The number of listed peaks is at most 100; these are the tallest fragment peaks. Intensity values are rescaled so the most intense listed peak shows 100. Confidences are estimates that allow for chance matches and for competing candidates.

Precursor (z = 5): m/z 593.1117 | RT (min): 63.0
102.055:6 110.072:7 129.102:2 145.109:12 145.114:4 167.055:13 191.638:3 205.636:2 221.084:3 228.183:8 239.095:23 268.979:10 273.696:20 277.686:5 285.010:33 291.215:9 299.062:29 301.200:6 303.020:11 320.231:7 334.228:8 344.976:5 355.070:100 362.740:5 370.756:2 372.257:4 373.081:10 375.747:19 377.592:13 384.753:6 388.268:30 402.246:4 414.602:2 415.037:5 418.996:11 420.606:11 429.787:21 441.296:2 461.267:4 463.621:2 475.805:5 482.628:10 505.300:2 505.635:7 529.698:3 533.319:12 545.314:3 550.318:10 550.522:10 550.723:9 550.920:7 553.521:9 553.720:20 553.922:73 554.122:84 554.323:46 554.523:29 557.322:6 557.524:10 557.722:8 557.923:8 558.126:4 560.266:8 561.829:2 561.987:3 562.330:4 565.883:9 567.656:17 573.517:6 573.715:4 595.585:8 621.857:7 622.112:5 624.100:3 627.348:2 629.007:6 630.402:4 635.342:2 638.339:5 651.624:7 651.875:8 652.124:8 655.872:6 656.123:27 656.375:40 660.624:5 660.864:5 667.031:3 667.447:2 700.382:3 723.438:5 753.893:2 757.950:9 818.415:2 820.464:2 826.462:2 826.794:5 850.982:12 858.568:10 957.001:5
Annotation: 102.055 is imm E | 110.072 is imm H | 145.109 is tag ion | 277.686 is b(2) 2+ | 291.215 is y(1) | 334.228 is b(3) 2+ | 372.257 is y(4)-H2O 2+ | 375.747 is b(4)-H2O 2+ | 377.592 is y(6) 3+ | 384.753 is b(4) 2+ | 388.268 is y(2) | 420.606 is y(7) 3+ | 429.787 is y(5) 2+ | 441.296 is b(5) 2+ | 463.621 is y(8) 3+ | 475.805 is b(6)-H3PO4 2+ | 482.628 is y(9) 3+ | 533.319 is b(7)-H3PO4 2+ | 561.829 is b(8)-H3PO4 2+ | 565.883 is y(6) 2+ | 573.517 is precursor-H3PO4 5+ | 573.715 is precursor-H3PO4 5+ isotope | 630.402 is y(7) 2+ | 667.447 is b(3) | 723.438 is y(9) 2+ | 757.950 is y(10)-H3PO4 2+ | 850.982 is y(12)-H3PO4 2+ | 858.568 is y(5)
Ranking:
- [+144.1021]-HK[+144.1021]LTLS[+79.9663]DGES[+79.9663]GEEK[+144.1021]PTK[+144.1021]PK[+144.1021] - moderate
- [+144.1021]-HK[+144.1021]LT[+79.9663]LSDGES[+79.9663]GEEK[+144.1021]PTK[+144.1021]PK[+144.1021] - very weak
From protein: Transcriptional regulator ATRX (Atrx, Q61687)

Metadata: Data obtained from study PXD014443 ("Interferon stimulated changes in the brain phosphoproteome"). Derived from Mus musculus. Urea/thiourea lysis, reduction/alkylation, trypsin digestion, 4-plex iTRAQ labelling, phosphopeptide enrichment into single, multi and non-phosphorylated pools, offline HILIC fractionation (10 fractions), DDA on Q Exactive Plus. Conditions of this sample: material: primary astrocytes; extract: singly phosphorylated peptides; fraction: 2. The digesting enzyme was trypsin.